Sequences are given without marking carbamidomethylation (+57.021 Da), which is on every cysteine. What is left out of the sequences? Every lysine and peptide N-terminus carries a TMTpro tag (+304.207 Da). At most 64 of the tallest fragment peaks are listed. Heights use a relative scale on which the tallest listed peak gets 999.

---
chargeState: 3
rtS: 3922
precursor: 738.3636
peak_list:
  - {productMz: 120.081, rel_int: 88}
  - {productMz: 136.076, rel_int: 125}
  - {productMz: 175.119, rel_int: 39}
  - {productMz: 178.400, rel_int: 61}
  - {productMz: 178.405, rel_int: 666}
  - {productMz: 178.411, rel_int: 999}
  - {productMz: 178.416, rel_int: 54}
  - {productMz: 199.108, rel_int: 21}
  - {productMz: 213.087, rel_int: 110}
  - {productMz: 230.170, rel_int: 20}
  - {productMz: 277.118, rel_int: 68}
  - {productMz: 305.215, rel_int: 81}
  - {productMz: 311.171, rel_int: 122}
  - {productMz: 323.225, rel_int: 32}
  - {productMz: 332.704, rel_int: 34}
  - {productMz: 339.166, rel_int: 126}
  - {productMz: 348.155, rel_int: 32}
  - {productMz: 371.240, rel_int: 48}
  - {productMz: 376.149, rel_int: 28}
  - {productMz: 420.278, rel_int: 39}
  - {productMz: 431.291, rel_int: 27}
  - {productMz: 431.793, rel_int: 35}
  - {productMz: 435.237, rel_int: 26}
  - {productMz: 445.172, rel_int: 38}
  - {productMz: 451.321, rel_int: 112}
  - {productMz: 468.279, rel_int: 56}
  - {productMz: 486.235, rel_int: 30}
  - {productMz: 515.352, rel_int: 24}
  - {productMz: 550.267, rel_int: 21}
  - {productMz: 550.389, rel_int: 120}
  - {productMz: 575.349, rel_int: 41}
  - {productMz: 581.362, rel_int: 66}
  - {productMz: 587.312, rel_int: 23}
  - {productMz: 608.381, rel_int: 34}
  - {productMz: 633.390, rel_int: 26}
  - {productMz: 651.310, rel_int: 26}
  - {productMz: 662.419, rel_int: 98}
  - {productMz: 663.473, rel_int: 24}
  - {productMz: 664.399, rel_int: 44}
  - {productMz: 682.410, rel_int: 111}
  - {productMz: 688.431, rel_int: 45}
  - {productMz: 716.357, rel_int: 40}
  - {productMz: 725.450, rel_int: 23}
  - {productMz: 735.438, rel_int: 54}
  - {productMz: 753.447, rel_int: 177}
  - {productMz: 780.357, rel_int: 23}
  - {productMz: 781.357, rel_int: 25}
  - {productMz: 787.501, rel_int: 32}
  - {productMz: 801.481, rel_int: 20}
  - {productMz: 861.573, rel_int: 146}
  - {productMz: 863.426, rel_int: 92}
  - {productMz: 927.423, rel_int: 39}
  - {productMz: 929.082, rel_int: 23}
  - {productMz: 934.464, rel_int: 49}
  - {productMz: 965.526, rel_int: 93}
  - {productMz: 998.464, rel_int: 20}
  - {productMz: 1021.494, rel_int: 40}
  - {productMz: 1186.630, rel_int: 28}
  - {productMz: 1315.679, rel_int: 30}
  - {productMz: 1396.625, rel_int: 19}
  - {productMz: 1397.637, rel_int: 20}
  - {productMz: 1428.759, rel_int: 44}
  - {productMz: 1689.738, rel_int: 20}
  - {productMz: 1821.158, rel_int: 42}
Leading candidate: YLTAPDYSAFETDIM(ox)R
Probability correct: 99%
Also possible: none in contention
Modified residues: oxidation on M15 | Precursor mass error: +0.3 ppm | Share of listed intensity explained: 30% | Bond coverage: 12 of 15 | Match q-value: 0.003 | Protein: Pre-mRNA-splicing factor SPF27 (BCAS2, O75934) | Position in protein: 52-67 | Residues the ladder does not order: P5-D6, Y7-S8, I14-M15
Ion assignments:
ion	m/z
b(4)	753.447
immonium Y	136.076
b(3)	682.410
b(6)	965.526
y(7)-CH4SO	863.426
immonium F	120.081
whole tag	305.215
b(2)	581.362
b(1)	468.279
b(4)-H2O	735.438
y(8)-CH4SO	934.464
y(3)-CH4SO	371.240
b(3)-H2O	664.399
y(9)-CH4SO	1021.494
y(6)-CH4SO	716.357
y(1)	175.119
y(7)	927.423
internal-AFE	348.155
internal-PDY	376.149
y(5)	651.310
y(3)	435.237
y(6)	780.357
y(5)-CH4SO	587.312
a(4)	725.450
y(4)	550.267
y(8)	998.464

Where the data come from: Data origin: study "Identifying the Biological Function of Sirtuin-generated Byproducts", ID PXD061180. The sample derives from Homo sapiens. Sample conditions: strain: HCT116; material: cell lysate; extract: soluble fraction after 48-58 °C heat gradient; multiplexed treatments: water control, O-acetyl-ADP-ribose, ADP-ribose, nicotinamide, NAD, AMP (1 mM each). Digest: trypsin. How were the spectra acquired? On Orbitrap Fusion Lumos, using HCD.